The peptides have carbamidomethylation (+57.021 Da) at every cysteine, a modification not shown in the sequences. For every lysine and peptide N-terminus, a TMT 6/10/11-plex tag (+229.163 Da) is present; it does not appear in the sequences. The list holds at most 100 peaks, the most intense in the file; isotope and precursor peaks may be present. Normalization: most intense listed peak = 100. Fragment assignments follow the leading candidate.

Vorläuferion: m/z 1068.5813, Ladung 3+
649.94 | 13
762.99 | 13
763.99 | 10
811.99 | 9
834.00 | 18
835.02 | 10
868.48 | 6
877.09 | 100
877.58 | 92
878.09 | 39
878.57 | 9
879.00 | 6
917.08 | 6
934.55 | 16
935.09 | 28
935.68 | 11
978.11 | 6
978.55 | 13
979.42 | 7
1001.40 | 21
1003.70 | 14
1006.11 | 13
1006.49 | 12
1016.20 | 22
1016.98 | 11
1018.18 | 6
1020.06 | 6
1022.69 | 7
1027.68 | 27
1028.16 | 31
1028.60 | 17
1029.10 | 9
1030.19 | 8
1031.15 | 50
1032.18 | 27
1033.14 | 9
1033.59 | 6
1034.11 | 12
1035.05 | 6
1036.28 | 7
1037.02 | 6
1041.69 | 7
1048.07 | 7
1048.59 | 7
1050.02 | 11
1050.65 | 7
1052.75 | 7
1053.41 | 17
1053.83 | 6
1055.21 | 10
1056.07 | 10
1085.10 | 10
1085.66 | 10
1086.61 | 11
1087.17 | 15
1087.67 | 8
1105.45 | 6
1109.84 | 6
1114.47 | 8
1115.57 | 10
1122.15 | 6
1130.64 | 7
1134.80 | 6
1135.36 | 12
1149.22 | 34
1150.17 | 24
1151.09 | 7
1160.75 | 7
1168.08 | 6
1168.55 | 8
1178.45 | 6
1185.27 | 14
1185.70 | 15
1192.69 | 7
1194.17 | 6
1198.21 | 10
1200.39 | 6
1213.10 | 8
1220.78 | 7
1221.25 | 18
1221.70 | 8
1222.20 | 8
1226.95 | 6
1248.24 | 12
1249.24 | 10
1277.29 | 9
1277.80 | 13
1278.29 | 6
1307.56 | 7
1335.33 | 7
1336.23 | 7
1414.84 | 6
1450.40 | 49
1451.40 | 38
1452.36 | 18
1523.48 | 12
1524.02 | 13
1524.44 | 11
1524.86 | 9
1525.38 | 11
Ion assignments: y7+ = 1031.15, y11++ = 877.09, y13++ +SD = 978.55, y14++ +V = 1028.16, y15++ +D = 1085.66, y16++ +V = 1134.80, y17++ +T = 1185.70, y18++ +A = 1221.25, y19++ +L = 1277.80, b3+ +SFW = 649.94, b4+ +L = 762.99, b5+ +A = 834.00, b6+ +T = 935.09, b7+ +V = 1034.11, b8+ +D = 1149.22, b9+ +V = 1248.24, b10+ +S = 1335.33, b11+ +D = 1450.40, b15++ = 1086.61, b7-H2O+ = 1016.20, b5+ isotope = 835.02, y7+ isotope = 1032.18, b7+ isotope = 1035.05, b8+ isotope = 1150.17, b9+ isotope = 1249.24, b10+ isotope = 1336.23, b11+ isotope = 1451.40
Proposed peptide: SFWLATVDVSDMFSKPQSETLK 99%
Molecular formula: C138[13C]12H234N29[15N]3O42S
Explained intensity: 43%
Backbone bonds with an ion: 10 of 21
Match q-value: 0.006

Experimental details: The sample was prepared from Homo sapiens. Recorded for this sample: material: lens capsule; fraction: 40% acetonitrile elution step. Digestion enzyme: trypsin. Spectra from Orbitrap Fusion, fragmentation method CID. Fragments were measured at unit resolution, so match them within 0.5 m/z.